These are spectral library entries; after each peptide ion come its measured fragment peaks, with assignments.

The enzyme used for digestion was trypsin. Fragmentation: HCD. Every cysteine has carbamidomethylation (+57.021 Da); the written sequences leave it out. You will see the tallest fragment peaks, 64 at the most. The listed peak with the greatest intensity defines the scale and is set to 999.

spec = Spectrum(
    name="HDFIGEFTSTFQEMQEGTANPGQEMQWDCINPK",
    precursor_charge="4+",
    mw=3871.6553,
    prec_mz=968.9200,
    mzs=[159.09,169.05,227.73,227.75,240.10,244.17,245.96,253.09,258.11,283.14,312.79,314.23,358.21,389.15,397.10,400.16,412.18,448.62,490.62,513.25,631.32,699.31,746.35,770.34,796.44,801.86,859.38,929.42,932.43,963.17,964.42,973.42,973.94,1037.96,1043.44,1060.49,1074.52,1101.97,1136.50,1191.53,1282.59,1321.55,1602.72,1603.70],
    intensities=[76,63,627,999,61,207,54,83,79,82,50,53,162,49,67,65,79,58,55,76,77,97,148,116,50,231,133,55,122,59,95,89,73,60,93,90,64,59,63,105,63,71,84,73],
    annotation=["imm W","","","","internal QE-H2O","y(2)","","b(2)","internal QE","internal ANP","","","y(3)","internal QEM","","b(3)","internal PGQE","","","b(4)","y(5)","b(6)","y(6)","b(13)++","","y(13)++","","b(8)-H2O","y(7)","","b(16)++","y(17)++","","y(18)++","b(18)++","y(8)","","y(19)++","","y(9)","b(11)","","y(13)",""]
)
Posterior probability: 0.99